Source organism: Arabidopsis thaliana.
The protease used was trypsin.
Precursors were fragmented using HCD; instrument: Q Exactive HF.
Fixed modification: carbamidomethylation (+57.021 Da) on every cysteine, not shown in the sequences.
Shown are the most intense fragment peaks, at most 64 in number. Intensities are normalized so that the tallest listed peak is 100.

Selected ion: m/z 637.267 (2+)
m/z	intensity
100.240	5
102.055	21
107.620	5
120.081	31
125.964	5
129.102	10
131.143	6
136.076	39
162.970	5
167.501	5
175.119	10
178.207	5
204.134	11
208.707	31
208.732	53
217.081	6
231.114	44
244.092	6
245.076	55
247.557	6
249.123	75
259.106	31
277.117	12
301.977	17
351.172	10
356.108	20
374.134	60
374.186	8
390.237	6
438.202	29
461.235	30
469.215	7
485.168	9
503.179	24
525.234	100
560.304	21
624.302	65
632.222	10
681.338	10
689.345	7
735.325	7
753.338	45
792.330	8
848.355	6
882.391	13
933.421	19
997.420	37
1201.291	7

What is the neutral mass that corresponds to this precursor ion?
Take the m/z, subtract 1.00728, multiply what remains by 2, and you get 1272.519 Da.

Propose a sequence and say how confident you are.
EFDEEVSSM(+15.99)GK [99%]

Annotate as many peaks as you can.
{"102.055": "a1", "120.081": "immonium F", "129.102": "y1-H2O", "204.134": "y2", "217.081": "DE-CO internal", "245.076": "DE internal", "249.123": "a2", "259.106": "b2-H2O", "277.117": "b2", "351.172": "y3", "374.134": "b3-H2O", "438.202": "y4", "461.235": "y5-CH4SO", "503.179": "b4-H2O", "525.234": "y5", "560.304": "y6-CH4SO", "624.302": "y6", "632.222": "b5-H2O", "689.345": "y7-CH4SO", "735.325": "y7-H2O", "753.338": "y7", "882.391": "y8", "933.421": "y9-CH4SO", "997.420": "y9"}

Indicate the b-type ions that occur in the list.
b2.